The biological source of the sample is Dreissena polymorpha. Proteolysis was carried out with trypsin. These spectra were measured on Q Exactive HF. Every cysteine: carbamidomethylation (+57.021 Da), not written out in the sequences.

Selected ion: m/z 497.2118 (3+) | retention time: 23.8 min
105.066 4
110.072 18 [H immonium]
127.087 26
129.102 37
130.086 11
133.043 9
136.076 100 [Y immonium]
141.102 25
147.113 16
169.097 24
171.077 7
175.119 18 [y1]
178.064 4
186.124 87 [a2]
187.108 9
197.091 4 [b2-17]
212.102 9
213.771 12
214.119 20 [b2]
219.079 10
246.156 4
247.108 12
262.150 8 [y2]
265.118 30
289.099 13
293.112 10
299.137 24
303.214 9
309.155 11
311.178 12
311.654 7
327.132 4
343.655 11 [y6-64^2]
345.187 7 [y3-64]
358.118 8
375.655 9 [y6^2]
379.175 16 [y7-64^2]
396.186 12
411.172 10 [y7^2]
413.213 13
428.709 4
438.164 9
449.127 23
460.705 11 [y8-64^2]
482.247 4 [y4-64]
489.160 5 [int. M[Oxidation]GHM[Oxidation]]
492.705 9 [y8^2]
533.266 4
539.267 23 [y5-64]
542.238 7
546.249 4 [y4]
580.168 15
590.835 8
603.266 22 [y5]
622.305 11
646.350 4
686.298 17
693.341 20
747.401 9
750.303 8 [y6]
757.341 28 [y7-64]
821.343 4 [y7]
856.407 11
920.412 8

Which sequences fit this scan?
NVEYYAM[Oxidation]GHM[Oxidation]SR (prob. 99%)

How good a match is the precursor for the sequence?
We calculate m/z 497.2115, so the error is +0.7 ppm.

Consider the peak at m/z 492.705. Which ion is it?
The ion at m/z 492.705 is y8^2, corresponding to the last 8 residues (YAMGHMSR), charge 2+.

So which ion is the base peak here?
For m/z 136.076, the assignment is Y immonium: the immonium ion of tyrosine.